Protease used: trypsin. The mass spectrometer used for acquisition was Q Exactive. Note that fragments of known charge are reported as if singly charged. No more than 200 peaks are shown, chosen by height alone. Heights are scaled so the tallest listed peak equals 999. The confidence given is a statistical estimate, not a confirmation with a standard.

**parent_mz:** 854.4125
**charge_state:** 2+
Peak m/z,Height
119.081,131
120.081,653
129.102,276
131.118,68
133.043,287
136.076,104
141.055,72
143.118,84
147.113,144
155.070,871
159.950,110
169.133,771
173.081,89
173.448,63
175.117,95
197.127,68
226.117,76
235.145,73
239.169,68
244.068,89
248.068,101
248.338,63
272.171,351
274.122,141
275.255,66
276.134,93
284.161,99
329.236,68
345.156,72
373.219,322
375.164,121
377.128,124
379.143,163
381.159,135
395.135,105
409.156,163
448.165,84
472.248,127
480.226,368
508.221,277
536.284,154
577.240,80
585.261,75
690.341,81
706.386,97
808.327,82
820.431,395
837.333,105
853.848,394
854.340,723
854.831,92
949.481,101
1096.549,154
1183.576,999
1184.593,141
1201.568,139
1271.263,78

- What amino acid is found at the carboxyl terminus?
  That is arginine (R).

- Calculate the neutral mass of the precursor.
  From (m/z − 1.00728) × 2 we get 1706.810 Da.

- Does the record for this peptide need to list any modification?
  Yes, it carries carbamidomethylation on C1.

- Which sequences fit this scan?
  C(cam)PAPVSFENGIYTPR - 0.99

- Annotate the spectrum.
  120.081,imm(F)
133.043,a1+
136.076,imm(Y)
175.117,y1+
272.171,y2+
284.161,int. PVS
373.219,y3+
536.284,y4+
690.341,y12++
706.386,y6+
820.431,y7+
949.481,y8+
1096.549,y9+
1183.576,y10+

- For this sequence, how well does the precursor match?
  The calculated value is m/z 854.4116, and the resulting error is +1.1 ppm.